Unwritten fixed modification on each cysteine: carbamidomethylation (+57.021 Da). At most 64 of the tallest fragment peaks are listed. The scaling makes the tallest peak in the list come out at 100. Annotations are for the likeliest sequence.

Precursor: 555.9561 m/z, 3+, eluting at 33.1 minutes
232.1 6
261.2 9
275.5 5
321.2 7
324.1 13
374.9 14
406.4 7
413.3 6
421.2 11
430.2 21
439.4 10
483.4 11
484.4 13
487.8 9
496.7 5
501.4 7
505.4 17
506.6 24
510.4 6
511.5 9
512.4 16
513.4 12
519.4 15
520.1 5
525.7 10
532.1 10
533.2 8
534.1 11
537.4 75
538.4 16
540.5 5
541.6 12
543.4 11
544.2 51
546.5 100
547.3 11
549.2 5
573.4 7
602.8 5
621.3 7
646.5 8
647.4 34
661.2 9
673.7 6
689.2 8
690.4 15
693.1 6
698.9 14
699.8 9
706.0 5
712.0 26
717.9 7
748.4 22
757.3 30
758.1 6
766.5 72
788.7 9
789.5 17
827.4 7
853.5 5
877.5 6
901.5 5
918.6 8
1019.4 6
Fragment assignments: [(413.3, "y3 +MEK[Label:13C(6)]"), (647.4, "y5 +PH"), (748.4, "y6 +T"), (374.9, "y6²⁺"), (877.5, "y7 +E"), (439.4, "y7²⁺"), (496.7, "y8²⁺ +D"), (661.2, "y11²⁺ +VET"), (717.9, "y12²⁺ +L"), (766.5, "y13²⁺ +P"), (511.5, "y13³⁺"), (232.1, "b2 +K[Label:13C(6)]P"), (573.4, "b5 +LVE"), (789.5, "b7 +TD"), (918.6, "b8 +E"), (1019.4, "b9 +T"), (510.4, "b9²⁺"), (693.1, "b12²⁺ +PHM"), (901.5, "b8-NH3"), (501.4, "b9-H2O²⁺"), (505.4, "b13³⁺ or y13-H2O³⁺"), (757.3, "b13²⁺ or y13-H2O²⁺")]
Top candidate: K[Label:13C(6)]PLVETDETPHMEK[Label:13C(6)] - 99%
Modifications: a heavy SILAC label on K1 and a heavy SILAC label on K14
Elemental formula: C59[13C]12H116N18O25S
Monoisotopic mass: 1664.8482 Da
Matched intensity: 33%
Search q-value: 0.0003
Protein match: Integrator complex subunit 13 (IntS13, Q8QZV7)
Taxon: Mus musculus
Observed mass: 1664.846 Da
Order taken from the database: V4-E5, P10-H11, E13-K14

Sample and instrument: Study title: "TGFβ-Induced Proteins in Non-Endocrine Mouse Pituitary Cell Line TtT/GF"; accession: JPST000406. Sample from Mus musculus. Conditions of this sample: strain: TtT/GF; material: cultured cells; silac mix: vehicle (light) and TGFβ (heavy); fraction: fraction 6. Protein cleavage by trypsin. Data were collected on LTQ Orbitrap. Fragment tolerance: 0.5 m/z.